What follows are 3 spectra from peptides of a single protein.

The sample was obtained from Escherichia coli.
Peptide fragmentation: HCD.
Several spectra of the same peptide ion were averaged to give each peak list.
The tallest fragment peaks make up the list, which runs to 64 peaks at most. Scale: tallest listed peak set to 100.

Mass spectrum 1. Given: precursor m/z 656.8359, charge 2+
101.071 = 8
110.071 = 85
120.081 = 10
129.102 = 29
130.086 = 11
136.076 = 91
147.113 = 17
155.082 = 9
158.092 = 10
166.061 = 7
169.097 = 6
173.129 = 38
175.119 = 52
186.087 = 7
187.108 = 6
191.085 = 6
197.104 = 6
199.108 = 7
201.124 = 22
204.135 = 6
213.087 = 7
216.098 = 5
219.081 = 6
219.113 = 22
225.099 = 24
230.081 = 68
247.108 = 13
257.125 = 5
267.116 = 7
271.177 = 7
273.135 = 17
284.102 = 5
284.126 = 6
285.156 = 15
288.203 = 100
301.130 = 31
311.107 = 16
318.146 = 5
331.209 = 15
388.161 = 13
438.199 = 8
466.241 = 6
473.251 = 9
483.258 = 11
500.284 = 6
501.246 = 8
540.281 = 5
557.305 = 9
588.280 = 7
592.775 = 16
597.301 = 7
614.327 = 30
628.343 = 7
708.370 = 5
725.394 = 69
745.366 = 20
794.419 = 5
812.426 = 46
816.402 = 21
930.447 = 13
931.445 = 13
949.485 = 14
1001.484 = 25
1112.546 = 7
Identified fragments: imm H (110.071) | imm Y (136.076) | int. PG (155.082) | y1-NH3 (158.092) | int. AP (169.097) | a2 (173.129) | y1 (175.119) | int. HS-CO (197.104) | b2 (201.124) | int. PD (213.087) | int. HS (225.099) | y2-NH3 (271.177) | int. YH-CO (273.135) | int. APD (284.126) | y2 (288.203) | int. YH (301.130) | int. YHS (388.161) | int. PGAPD (438.199) | y9-H2O^2+ (466.241) | a4 (473.251) | y4-NH3 (483.258) | y4 (500.284) | b4 (501.246) | b5 (588.280) | y11-H2O^2+ (597.301) | y6 (628.343) | y7-NH3 (708.370) | y7 (725.394) | y8-H2O (794.419) | y8 (812.426) | y9 (949.485) | y10 (1112.546)
Putative IDs:
1. TVYHSPGAPDIR - 99%

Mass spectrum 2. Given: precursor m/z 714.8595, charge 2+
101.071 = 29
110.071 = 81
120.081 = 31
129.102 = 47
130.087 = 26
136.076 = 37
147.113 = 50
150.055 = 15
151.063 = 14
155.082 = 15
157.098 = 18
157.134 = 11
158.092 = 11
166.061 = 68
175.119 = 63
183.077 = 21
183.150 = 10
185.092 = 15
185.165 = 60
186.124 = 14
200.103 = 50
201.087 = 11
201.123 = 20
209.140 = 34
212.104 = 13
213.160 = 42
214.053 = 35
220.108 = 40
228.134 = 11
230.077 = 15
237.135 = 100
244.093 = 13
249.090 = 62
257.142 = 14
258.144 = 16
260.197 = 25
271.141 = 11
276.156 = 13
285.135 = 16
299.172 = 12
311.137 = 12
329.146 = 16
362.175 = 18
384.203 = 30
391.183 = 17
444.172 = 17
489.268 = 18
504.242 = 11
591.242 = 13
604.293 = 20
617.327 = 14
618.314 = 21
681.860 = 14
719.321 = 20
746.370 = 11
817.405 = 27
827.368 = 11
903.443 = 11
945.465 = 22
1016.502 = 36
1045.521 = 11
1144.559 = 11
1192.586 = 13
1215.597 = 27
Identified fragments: imm Q (101.071) | imm H (110.071) | imm F (120.081) | y1-H2O (129.102) | y1-NH3 (130.087) | y1 (147.113) | a2 (209.140) | b2 (237.135) | y2 (260.197) | int. AEQ-H2O (311.137) | int. AEQ (329.146) | b3 (384.203) | int. AEQD (444.172) | y4 (489.268) | b7 (827.368) | y9 (1045.521) | y10 (1192.586)
Putative IDs:
1. VHFAEQDINDLK - 99%

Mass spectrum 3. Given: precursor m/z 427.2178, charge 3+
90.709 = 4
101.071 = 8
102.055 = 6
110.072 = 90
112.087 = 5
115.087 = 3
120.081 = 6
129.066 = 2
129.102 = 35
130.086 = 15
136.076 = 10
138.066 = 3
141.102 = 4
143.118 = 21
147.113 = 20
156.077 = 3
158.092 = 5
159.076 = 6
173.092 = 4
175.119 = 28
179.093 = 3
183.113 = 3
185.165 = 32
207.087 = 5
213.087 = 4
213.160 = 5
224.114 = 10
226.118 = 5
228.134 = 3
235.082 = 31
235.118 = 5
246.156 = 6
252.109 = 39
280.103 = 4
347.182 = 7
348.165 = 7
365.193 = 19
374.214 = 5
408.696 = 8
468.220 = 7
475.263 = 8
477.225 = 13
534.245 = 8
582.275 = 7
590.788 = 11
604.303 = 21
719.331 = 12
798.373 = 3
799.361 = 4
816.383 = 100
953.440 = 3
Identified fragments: imm Q (101.071) | imm E (102.055) | imm H (110.072) | imm R-NH3 (112.087) | y1-NH3 (158.092) | y1 (175.119) | a2 (185.165) | int. PD (213.087) | b2 (213.160) | int. NH-CO (224.114) | int. LN (228.134) | int. HP (235.118) | y2 (246.156) | int. NH (252.109) | int. LNH (365.193) | y3 (374.214) | y7^2+ (408.696) | y8-H2O^2+ (468.220) | y4 (475.263) | y8^2+ (477.225) | y9^2+ (534.245) | y10-NH3^2+ (582.275) | y10^2+ (590.788) | y5 (604.303) | y6 (719.331) | y7-H2O (798.373) | y7-NH3 (799.361) | y7 (816.383) | y8 (953.440)
Putative IDs:
1. VLNHPDETQAR - 99%

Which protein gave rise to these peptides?
Sensor histidine kinase CusS (cusS, P77485).

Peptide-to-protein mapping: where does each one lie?
VHFAEQDINDLK (41-52), VLNHPDETQAR (61-71), TVYHSPGAPDIR (97-108).

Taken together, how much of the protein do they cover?
7% of the protein: 35 of 480 residues.